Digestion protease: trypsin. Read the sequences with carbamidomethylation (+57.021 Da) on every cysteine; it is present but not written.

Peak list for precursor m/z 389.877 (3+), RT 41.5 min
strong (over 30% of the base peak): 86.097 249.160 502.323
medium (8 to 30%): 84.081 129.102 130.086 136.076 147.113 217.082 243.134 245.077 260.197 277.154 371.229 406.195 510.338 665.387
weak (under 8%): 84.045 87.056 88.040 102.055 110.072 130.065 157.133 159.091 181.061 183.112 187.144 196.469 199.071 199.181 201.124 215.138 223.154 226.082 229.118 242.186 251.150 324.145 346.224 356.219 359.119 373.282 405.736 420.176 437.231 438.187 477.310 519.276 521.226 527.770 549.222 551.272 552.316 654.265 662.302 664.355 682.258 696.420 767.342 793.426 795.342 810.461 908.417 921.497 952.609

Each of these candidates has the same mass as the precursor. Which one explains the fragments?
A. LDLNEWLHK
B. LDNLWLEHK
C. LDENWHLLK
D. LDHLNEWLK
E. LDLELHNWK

Best fit: C
Series b and y, matched ions: 3 for A, 3 for B, 12 for C, 5 for D and 3 for E.

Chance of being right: 99%
Labelled peaks: {"84.045": "imm. E-H2O", "84.081": "imm. K-NH3", "86.097": "imm. L/I", "87.056": "imm. N", "88.040": "imm. D", "102.055": "imm. E", "110.072": "imm. H", "129.102": "y1-H2O", "130.086": "y1-NH3", "147.113": "y1", "159.091": "imm. W", "187.144": "y3++", "201.124": "a2", "217.082": "int. DE-CO", "223.154": "int. HL-CO", "229.118": "b2", "242.186": "y2-H2O", "245.077": "int. DE", "251.150": "int. HL", "260.197": "y2", "324.145": "int. WH", "359.119": "int. DEN", "373.282": "y3", "405.736": "y6++", "437.231": "int. WHL", "438.187": "int. NWH", "510.338": "y4", "527.770": "y8++", "551.272": "int. NWHL", "696.420": "y5", "767.342": "a6", "795.342": "b6", "810.461": "y6", "908.417": "b7", "921.497": "y7-H2O"}